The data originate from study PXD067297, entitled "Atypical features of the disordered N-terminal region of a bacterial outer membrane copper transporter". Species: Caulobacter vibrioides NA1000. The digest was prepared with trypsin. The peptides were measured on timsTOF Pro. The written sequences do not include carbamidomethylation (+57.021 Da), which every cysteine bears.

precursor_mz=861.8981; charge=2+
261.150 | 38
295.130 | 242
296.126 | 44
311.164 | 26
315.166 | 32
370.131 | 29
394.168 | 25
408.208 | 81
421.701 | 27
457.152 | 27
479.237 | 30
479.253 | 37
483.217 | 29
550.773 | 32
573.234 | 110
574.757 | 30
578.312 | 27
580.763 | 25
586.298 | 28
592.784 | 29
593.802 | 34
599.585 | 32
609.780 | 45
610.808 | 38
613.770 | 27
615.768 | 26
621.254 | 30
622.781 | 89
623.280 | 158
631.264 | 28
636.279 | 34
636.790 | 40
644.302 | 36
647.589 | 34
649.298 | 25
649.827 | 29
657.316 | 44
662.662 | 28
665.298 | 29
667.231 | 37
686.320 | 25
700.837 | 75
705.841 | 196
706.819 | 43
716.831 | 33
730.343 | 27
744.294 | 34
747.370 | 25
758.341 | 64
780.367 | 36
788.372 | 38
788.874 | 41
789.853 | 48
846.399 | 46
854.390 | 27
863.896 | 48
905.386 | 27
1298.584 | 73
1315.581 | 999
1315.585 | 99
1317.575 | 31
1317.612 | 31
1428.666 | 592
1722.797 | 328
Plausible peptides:
1) GMGRPCVSGAGDVAIFE (prob. 80%)
Neutral mass: 1721.782 Da
Fragment ions: b15 (1428.67), precursor (1722.80), y2 (295.13), b15-H2O++ (705.84), b12++ (573.23), b14 (1315.59), b13++ (622.78), y3 (408.21), b14-NH3 (1298.58), b7 (758.34), b16++ isotope (788.87), b16++ (788.37), y4 (479.25), internal VSGA (315.17), y5 (578.31), y14-H2O++ (730.34), b13-H2O++ (613.77), b14-H2O++ (649.30)